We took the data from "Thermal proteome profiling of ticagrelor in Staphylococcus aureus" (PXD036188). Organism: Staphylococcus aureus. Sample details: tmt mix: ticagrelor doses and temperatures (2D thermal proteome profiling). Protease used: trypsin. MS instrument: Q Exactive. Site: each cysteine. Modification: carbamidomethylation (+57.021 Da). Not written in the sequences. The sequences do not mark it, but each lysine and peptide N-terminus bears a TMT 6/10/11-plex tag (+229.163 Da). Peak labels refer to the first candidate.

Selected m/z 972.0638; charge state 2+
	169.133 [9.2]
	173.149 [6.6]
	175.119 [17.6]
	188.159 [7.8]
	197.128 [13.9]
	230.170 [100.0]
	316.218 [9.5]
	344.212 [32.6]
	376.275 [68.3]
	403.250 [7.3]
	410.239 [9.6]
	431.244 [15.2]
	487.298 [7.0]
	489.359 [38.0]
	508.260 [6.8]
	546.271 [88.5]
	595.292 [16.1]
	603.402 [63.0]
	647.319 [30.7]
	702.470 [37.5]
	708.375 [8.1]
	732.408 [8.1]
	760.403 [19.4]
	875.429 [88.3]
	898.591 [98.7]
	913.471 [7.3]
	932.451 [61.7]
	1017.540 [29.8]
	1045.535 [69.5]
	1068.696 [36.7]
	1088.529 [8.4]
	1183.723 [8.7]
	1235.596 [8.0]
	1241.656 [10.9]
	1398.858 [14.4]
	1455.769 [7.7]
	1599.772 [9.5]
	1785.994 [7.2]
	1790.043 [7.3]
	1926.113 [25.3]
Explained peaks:
ion	m/z
y1 +K	376.275
y2 +L	489.359
y3 +N	603.402
y4 +V	702.470
y6 +PV	898.591
y8 +GL	1068.696
y9 +D	1183.723
b1 +N	344.212
b2 +S	431.244
b3 +D	546.271
b4 +T	647.319
b5 +L	760.403
b6 +D	875.429
b7 +G	932.451
b8 +L	1045.535
b10 +PV	1241.656
a1	316.218
a2	403.250
a5	732.408
a8	1017.540
int. PV-CO	169.133
int. PV	197.128
int. PVVN	410.239
intact tag	230.170
Sequences that fit: {"NSDTLDGLPVVNLK": "firm"}
Modified residues: only the fixed ones | Monoisotopic mass: 1942.1141 Da | Intensity explained: 85% | Precursor neutral mass: 1942.113 Da | Residues whose order the peaks leave open: P9-V10